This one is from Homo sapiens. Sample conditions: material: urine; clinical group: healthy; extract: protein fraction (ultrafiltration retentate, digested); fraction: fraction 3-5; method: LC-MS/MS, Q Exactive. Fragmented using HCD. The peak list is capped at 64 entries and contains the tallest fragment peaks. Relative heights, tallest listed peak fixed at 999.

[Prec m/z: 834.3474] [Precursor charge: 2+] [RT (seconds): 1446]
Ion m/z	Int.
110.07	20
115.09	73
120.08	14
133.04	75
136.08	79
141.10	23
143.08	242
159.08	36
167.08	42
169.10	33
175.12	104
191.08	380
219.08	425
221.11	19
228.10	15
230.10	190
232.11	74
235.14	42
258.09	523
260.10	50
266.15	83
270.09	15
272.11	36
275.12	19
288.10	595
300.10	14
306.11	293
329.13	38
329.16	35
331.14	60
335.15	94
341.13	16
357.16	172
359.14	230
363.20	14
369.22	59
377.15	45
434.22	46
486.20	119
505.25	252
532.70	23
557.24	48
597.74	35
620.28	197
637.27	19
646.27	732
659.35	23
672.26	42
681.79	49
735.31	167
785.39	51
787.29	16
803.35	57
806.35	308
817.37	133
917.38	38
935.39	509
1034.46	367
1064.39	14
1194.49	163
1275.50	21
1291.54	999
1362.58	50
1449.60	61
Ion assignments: 175.12 is y1 +R, 335.15 is y2 +C[Carbamidomethyl], 434.22 is y3 +V, 505.25 is y4 +A, 620.28 is y5 +D, 735.31 is y6 +D, 806.35 is y7 +A, 935.39 is y8 +E, 1034.46 is y9 +V, 1194.49 is y10 +C[Carbamidomethyl], 597.74 is y10++, 1291.54 is y11 +P, 646.27 is y11++, 1362.58 is y12 +A, 681.79 is y12++, 1449.60 is y13 +S, 219.08 is b2 +SM, 306.11 is b3 +S, 377.15 is b4 +A, 917.38 is y8-H2O, 637.27 is y11-H2O++, 288.10 is b3-H2O, 359.14 is b4-H2O, 191.08 is a2, 141.10 is int(AP-CO), 159.08 is int(SA), 169.10 is int(AP), 230.10 is int(PC[Carbamidomethyl]-CO), 232.11 is int(C[Carbamidomethyl]V-CO), 258.09 is int(PC[Carbamidomethyl]), 260.10 is int(C[Carbamidomethyl]V), 329.13 is int(APC[Carbamidomethyl]), 331.14 is int(AVC[Carbamidomethyl]), 357.16 is int(PC[Carbamidomethyl]V), 486.20 is int(PC[Carbamidomethyl]VE), 557.24 is int(PC[Carbamidomethyl]VEA), 672.26 is int(PC[Carbamidomethyl]VEAD), 133.04 is imm C(cam)
First choice: SMSAPC[Carbamidomethyl]VEADDAVC[Carbamidomethyl]R (prob. 99%)
PTMs: carbamidomethylation on C6 and carbamidomethylation on C14; Molecular formula: C64H106N20O26S3; Backbone bonds with an ion: 13 of 14; Observed mass: 1666.680 Da